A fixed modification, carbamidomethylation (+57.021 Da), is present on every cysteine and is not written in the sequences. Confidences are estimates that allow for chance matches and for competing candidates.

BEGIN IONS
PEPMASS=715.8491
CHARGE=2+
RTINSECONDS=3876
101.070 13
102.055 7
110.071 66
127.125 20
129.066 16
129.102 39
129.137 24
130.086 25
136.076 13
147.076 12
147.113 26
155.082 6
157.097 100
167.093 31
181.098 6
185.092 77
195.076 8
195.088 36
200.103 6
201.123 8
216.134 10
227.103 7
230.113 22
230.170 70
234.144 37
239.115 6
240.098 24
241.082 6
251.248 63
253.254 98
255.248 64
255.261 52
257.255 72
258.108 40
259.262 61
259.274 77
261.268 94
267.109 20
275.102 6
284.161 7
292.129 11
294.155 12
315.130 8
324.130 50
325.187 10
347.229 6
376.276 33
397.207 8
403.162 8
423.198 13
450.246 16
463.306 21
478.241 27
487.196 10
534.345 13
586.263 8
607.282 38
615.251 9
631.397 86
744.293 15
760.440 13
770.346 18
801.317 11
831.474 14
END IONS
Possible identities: {"[+26.0157]-SAVGHEYQADLSK": "70%"}
Observed mass: 1429.684 Da
Assigned peaks: 147.113 [y1], 234.144 [y2], 347.229 [y3], 185.092 [b2], 284.161 [b3], 478.241 [b5], 607.282 [b6], 770.346 [b7], 129.102 [y1-H2O], 130.086 [y1-NH3], 216.134 [y2-H2O], 157.097 [a2], 450.246 [a5], 294.155 [internal VGH], 315.130 [internal QAD], 324.130 [internal GHE], 423.198 [internal VGHE], 487.196 [internal GHEY], 101.070 [Q immonium], 102.055 [E immonium], 110.071 [H immonium], 136.076 [Y immonium]

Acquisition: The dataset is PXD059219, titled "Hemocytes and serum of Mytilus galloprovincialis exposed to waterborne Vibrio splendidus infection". The sample was taken from Mytilus galloprovincialis. Experimental condition: run type: fraction series; material: hemocytes; tmt mix: 5 control and 5 Vibrio splendidus infected pools; fraction: high pH fraction 1. Protease for the digest: trypsin. Acquisition was done on LTQ Orbitrap Elite.